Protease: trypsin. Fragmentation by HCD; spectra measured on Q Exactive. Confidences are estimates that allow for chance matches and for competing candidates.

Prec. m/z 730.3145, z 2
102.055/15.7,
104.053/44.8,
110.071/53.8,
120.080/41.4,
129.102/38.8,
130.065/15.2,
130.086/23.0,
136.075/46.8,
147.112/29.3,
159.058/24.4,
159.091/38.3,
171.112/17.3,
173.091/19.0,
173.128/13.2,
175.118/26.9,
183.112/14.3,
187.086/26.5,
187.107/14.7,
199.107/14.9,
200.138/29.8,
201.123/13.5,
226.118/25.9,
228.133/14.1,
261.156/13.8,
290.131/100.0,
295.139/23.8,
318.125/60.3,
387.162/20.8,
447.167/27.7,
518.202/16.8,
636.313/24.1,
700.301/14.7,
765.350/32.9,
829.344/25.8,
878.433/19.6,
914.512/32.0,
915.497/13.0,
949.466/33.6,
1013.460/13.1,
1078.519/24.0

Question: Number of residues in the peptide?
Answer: A total of 11 residues.

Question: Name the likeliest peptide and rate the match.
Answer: MWEAIETYM(+15.99)NR
Confidence in the match: good
Lower-ranked matches: nothing close

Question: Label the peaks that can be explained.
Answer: 102.055 is Imm-E | 104.053 is Imm-M | 136.075 is Imm-Y | 159.091 is Imm-W | 175.118 is y1 | 290.131 is a2 | 318.125 is b2 | 387.162 is int WEA | 447.167 is b3 | 518.202 is b4 | 700.301 is y5 | 765.350 is y6-64 | 829.344 is y6 | 878.433 is y7-64 | 949.466 is y8-64 | 1013.460 is y8

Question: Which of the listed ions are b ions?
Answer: b2, b3 and b4.

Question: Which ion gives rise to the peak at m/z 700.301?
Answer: The ion y5 gives the peak at m/z 700.301; it corresponds to the last 5 residues (TYMNR), charge 1+.

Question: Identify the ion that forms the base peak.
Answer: m/z 290.131 is identified as a2, representing the first 2 residues (MW), charge 1+, minus CO.

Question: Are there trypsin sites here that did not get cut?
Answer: Zero.